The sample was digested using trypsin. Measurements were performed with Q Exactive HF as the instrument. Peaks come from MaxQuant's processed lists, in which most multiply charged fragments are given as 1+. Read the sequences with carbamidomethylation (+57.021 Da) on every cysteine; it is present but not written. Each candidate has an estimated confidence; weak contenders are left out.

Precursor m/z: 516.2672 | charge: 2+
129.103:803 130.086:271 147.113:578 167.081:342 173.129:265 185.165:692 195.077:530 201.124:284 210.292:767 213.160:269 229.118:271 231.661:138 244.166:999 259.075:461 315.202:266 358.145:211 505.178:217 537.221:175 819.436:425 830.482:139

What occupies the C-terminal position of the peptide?
Lysine, i.e. K.

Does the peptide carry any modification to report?
Yes. Present: cyclisation to pyroglutamate on the N-terminus, oxidation on M2 and oxidation on M4.

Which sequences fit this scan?
(pyro)-QM(ox)VM(ox)VLAPK, 99%

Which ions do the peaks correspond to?
147.113: y1 +K
244.166: y2 +P
315.202: y3 +A
259.075: b2 +(pyro)-QM(ox)
358.145: b3 +V
505.178: b4 +M(ox)
129.103: y1-H2O
130.086: y1-NH3
195.077: b2-CH4SO

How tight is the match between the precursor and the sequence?
Calc. m/z 516.2668, error +0.7 ppm.

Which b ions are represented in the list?
b2, b3 and b4.

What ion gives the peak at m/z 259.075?
The ion at m/z 259.075 is b2, corresponding to the first 2 residues (QM), charge 1+.